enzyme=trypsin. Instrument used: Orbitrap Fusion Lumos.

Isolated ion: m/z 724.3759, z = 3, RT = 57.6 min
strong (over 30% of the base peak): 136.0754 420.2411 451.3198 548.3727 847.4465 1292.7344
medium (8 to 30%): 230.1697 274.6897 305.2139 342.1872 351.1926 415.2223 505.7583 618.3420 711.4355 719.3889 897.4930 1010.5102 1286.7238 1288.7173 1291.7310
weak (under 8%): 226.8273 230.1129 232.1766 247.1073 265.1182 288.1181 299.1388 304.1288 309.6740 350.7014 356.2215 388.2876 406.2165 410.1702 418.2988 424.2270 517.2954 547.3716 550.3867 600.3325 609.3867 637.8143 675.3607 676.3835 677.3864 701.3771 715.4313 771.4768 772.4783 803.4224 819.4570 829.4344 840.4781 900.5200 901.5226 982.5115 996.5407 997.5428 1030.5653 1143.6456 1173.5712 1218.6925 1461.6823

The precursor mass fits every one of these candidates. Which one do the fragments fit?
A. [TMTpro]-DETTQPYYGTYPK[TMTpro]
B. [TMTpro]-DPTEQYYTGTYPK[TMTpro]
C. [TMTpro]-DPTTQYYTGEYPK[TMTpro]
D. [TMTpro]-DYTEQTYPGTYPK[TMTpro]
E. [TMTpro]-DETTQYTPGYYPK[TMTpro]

C. Counting the matched b and y ions gives 6 for A, 8 for B, 14 for C, 6 for D and 6 for E.

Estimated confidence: 99%
Identified fragments:
136.0754 → imm(Y)
230.1129 → int(TQ)
247.1073 → int(YT-H2O)
265.1182 → int(YT)
274.6897 → y2++
288.1181 → int(TGE)
305.2139 → intact tag
356.2215 → y3++
420.2411 → b1+
451.3198 → y1+
517.2954 → b2+
548.3727 → y2+
600.3325 → b3-H2O+
618.3420 → b3+
701.3771 → b4-H2O+
711.4355 → y3+
719.3889 → b4+
819.4570 → a5+
829.4344 → b5-H2O+
840.4781 → y4+
847.4465 → b5+
897.4930 → y5+
982.5115 → a6+
1010.5102 → b6+
1173.5712 → b7+